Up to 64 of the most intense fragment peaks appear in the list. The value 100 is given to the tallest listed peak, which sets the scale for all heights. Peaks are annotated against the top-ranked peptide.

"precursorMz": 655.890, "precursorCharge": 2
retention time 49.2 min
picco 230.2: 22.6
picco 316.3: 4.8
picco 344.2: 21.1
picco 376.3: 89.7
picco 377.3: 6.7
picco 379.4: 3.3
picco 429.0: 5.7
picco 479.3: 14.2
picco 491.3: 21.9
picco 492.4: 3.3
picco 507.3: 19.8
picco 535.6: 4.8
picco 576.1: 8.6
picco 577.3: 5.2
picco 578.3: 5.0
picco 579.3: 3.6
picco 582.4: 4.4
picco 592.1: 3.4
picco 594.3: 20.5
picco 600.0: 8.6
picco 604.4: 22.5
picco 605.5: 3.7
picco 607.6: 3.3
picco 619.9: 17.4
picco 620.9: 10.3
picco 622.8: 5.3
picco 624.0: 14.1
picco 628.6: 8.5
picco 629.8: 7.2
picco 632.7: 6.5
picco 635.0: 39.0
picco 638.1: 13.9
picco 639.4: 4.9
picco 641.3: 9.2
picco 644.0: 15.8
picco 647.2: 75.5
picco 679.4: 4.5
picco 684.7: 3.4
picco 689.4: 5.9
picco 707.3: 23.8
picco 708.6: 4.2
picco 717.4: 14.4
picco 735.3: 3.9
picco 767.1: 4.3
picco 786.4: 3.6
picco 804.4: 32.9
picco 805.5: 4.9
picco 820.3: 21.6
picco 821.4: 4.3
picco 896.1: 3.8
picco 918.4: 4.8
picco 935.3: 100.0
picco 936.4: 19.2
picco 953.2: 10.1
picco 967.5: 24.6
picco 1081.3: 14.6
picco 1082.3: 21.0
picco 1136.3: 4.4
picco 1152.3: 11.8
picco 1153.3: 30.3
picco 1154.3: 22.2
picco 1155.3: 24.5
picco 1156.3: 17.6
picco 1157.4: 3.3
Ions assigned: {"y1 +K[TMT6plex]": 376.3, "y2 +D": 491.3, "y3 +I": 604.4, "y4 +L": 717.4, "y5 +S": 804.4, "y6 +Y": 967.5, "b1 +[TMT6plex]-N": 344.2, "b2 +Y": 507.3, "b3 +S": 594.3, "b4 +L": 707.3, "b5 +I": 820.3, "b6 +D": 935.3, "y5-H2O": 786.4, "b3-H2O": 576.1, "b3-NH3": 577.3, "b4-H2O": 689.4, "b6-NH3": 918.4, "a1": 316.3, "a2": 479.3, "a4": 679.4, "parent-H2O^2": 647.2, "y1 13C": 377.3, "y2 13C": 492.4, "y3 13C": 605.5, "y5 13C": 805.5, "b5 13C": 821.4, "b6 13C": 936.4}
Candidate peptides:
- [TMT6plex]-NYSLIDK[TMT6plex] - 50%
- [TMT6plex]-NYSIIDK[TMT6plex] - 50%

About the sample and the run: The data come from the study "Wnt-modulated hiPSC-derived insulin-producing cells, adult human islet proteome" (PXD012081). The sample under study is from Homo sapiens. The sample: run type: fraction series; material: hiPSC-derived pancreatic endocrine cells and adult pancreatic islets (mixed in TMT pool); extract: basic pH reversed-phase peptide fraction. The peptides result from digestion with trypsin. Instrument: Orbitrap Fusion (fragmentation by CID). Fragments were measured at unit resolution, so match them within 0.5 m/z.